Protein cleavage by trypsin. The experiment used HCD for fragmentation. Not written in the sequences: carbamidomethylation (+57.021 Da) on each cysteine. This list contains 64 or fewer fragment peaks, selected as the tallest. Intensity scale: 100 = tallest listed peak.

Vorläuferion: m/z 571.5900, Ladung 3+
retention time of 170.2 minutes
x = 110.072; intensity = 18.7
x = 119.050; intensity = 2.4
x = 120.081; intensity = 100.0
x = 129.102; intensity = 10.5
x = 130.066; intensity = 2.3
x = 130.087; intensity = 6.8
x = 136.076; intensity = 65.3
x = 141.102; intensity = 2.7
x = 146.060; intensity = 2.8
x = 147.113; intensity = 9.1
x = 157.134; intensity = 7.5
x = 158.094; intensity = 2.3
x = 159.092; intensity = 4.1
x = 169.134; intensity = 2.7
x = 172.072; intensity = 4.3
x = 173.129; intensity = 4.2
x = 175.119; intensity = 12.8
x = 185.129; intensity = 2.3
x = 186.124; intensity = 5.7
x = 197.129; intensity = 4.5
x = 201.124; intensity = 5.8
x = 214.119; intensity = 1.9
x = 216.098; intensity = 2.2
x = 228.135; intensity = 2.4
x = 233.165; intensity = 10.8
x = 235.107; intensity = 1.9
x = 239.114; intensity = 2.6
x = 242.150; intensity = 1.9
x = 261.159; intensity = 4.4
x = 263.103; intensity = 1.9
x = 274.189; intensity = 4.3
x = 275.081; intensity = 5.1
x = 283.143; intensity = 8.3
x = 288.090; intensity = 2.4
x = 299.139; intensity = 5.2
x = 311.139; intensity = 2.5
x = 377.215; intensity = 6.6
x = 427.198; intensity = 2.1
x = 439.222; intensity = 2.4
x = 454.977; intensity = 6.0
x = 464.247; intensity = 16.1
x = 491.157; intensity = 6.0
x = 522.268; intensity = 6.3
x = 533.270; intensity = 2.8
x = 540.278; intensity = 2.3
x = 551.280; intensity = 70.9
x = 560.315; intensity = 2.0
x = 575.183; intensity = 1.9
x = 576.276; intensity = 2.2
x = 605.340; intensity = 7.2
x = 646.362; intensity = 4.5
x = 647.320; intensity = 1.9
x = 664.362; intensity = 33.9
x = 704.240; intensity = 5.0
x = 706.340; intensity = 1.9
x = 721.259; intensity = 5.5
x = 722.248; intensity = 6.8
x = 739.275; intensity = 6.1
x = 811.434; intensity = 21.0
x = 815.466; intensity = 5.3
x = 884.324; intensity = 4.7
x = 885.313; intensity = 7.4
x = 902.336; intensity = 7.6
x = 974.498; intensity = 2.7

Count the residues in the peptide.
Residue count: 14.

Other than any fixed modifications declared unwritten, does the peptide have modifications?
No, there is none to report.

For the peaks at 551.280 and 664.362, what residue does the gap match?
For a gap of 113.082, the match is leucine or isoleucine (L/I), with residue mass 113.084.

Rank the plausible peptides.
CNTDTFYFISSTTR, probability 99%

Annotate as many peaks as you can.
120.081 immonium F, 136.076 immonium Y, 158.094 y1-NH3, 173.129 IS-CO internal, 175.119 y1, 201.124 IS internal, 216.098 NT internal, 233.165 FI-CO internal, 261.159 FI internal, 275.081 b2, 283.143 FY-CO internal, 311.139 FY internal, 377.215 y3, 464.247 y4, 491.157 b4, 533.270 y5-H2O, 551.280 y5, 575.183 b5-NH3, 664.362 y6, 721.259 b6-H2O, 722.248 b6-NH3, 739.275 b6, 811.434 y7, 884.324 b7-H2O, 885.313 b7-NH3, 902.336 b7, 974.498 y8